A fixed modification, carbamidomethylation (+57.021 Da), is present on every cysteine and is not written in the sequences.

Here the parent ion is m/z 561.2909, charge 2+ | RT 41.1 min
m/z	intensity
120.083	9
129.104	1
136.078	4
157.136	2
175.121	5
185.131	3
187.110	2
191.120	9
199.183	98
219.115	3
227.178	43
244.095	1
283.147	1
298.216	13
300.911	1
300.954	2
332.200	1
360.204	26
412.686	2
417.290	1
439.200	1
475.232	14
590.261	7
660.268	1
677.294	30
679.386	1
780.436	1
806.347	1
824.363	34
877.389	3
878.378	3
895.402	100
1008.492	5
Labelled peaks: 895.402 y8, 199.183 a2, 227.178 b2, 824.363 y7, 677.294 y6, 360.204 y3, 475.232 y4, 298.216 b3, 191.120 AF-CO internal, 120.083 F immonium, 590.261 y5, 175.121 y1, 1008.492 y9, 219.115 AF internal, 185.131 IA internal, 878.378 y8-NH3, 877.389 y8-H2O, 412.686 y7^2, 157.136 IA-CO internal, 660.268 y6-NH3, 806.347 y7-H2O, 332.200 IAF internal, 439.200 y8-H2O^2
Rank 1: LIAFSDDGQR (confidence 0.99)
Chemical formula: C48H76N14O17; Calculated monoisotopic mass: 1120.5513 Da; Bond coverage: 8 of 9

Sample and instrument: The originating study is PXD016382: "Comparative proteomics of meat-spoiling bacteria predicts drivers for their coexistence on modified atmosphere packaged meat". Sample details: material: bacterial cells; medium: meat simulation medium; time: exponential growth phase. Proteins were subjected to digestion with trypsin. Which instrument and fragmentation? Q Exactive HF-X and HCD.